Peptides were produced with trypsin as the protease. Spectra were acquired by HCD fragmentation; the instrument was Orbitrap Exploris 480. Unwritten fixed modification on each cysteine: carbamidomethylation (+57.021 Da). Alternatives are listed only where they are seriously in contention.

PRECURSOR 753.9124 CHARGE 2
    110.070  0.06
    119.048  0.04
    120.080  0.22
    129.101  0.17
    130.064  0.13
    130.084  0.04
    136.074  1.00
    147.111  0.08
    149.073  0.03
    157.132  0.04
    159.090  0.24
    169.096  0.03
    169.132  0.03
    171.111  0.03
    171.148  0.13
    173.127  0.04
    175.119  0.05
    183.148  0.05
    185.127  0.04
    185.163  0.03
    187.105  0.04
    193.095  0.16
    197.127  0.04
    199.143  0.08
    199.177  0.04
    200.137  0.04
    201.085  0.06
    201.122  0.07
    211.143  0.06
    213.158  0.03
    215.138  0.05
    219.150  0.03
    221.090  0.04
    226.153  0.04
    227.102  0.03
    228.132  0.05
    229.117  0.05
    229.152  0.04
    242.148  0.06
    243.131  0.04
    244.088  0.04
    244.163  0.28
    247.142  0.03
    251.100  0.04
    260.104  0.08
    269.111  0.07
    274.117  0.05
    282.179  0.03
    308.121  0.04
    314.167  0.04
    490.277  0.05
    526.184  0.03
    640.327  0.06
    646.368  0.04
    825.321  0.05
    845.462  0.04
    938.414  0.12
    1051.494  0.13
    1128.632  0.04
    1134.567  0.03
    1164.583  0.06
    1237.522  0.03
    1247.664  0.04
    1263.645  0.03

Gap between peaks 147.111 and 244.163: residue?
The step is 97.052; proline (P) has residue mass 97.053 and matches it.

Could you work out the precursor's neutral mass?
1505.810 Da; that is (m/z − 1.00728) times 2.

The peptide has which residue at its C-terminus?
K, lysine.

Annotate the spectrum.
y1 at 147.111, y2 at 244.163, b5 at 526.184, b8 at 825.321, b9 at 938.414, b10 at 1051.494, b11 at 1164.583, b12 at 1263.645, y1-H2O at 129.101, y1-NH3 at 130.084, y2-H2O at 226.153, H immonium at 110.070

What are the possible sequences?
{"DSGHELDALLLVPK": "confident, 99%"}

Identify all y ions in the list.
y1 and y2.

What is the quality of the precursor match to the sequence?
With a calculated m/z of 753.9118, the error comes to +0.9 ppm.

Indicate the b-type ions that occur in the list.
b5, b8, b9, b10, b11 and b12.

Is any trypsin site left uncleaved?
No site was missed.